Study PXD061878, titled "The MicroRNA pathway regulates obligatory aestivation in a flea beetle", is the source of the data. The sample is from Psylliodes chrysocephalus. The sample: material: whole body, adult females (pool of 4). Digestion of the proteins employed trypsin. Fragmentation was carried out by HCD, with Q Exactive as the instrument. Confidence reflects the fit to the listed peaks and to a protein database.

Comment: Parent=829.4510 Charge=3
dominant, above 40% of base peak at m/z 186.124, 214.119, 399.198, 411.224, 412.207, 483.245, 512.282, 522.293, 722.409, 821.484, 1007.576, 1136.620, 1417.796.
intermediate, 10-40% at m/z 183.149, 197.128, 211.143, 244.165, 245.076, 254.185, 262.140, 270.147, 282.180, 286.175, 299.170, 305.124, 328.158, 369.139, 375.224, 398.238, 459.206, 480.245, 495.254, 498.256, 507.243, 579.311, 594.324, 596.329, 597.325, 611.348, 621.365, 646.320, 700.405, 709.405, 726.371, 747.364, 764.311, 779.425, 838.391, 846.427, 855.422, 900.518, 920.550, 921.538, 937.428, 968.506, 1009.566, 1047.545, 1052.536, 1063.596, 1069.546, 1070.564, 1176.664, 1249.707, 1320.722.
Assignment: NVNALVDEITPAIESVVTVFLDK (confidence 0.99)
Error: -0.2 ppm; Bond coverage: 19 of 22; Taxon: Psylliodes chrysocephalus; Neutral mass: 2485.331 Da; Order not fixed by the main ion series: N1-V2, P11-A12, D22-K23
Explained peaks: 186.124 -> a2, 214.119 -> b2, 245.076 -> internal-DE, 262.140 -> y2, 270.147 -> internal-TPA, 282.180 -> internal-PAI, 286.175 -> internal-SVV, 299.170 -> internal-NAL, 328.158 -> b3, 375.224 -> y3, 398.238 -> internal-VNAL, 399.198 -> b4, 411.224 -> internal-PAIE, 459.206 -> internal-DEIT, 495.254 -> b5-NH3, 498.256 -> internal-PAIES, 512.282 -> b5, 522.293 -> y4, 594.324 -> b6-NH3, 597.325 -> internal-PAIESV, 611.348 -> b6, 621.365 -> y5, 709.405 -> y13^2, 722.409 -> y6, 726.371 -> b7, 821.484 -> y7, 838.391 -> b8-NH3, 855.422 -> b8, 920.550 -> y8, 968.506 -> b9, 1007.576 -> y9, 1052.536 -> b10-NH3, 1069.546 -> b10, 1136.620 -> y10, 1249.707 -> y11, 1417.796 -> y13